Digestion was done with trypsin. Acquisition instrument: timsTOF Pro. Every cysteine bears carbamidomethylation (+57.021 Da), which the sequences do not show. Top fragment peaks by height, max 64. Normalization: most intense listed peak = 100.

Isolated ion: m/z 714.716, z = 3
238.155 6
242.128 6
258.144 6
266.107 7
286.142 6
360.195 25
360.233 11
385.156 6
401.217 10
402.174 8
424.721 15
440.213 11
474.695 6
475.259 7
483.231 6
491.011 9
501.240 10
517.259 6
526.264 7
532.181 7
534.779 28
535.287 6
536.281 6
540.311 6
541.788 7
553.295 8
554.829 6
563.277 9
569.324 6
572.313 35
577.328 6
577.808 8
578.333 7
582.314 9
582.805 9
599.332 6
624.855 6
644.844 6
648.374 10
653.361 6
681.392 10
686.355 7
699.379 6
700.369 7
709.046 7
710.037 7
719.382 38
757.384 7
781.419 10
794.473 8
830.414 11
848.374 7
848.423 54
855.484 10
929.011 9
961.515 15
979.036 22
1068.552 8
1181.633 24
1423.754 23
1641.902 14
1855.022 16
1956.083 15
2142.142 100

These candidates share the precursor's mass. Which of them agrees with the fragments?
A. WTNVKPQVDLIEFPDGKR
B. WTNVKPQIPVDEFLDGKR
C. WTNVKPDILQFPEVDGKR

It's A: WTNVKPQVDLIEFPDGKR. Matches (b and y ions) = 18 for A, 8 for B and 7 for C.

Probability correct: 0.99
Peak labels: 360.195 [y6 2+]; 360.233 [y3]; 385.156 [b3-NH3]; 402.174 [b3]; 424.721 [y7 2+]; 440.213 [internal PQVD]; 475.259 [y4]; 483.231 [b4-H2O]; 501.240 [b4]; 526.264 [b9-NH3 2+]; 534.779 [b9 2+]; 553.295 [internal PQVDL]; 572.313 [y5]; 582.314 [b10-H2O 2+]; 582.805 [b10-NH3 2+]; 644.844 [y11 2+]; 700.369 [y12-NH3 2+]; 709.046 [p-NH3 3+]; 719.382 [y6]; 830.414 [y7-H2O]; 848.423 [y7]; 961.515 [y8]; 1068.552 [b9]; 1181.633 [b10]; 1423.754 [b12]; 1641.902 [y14]; 1855.022 [y16]; 1956.083 [y17]; 2142.142 [p]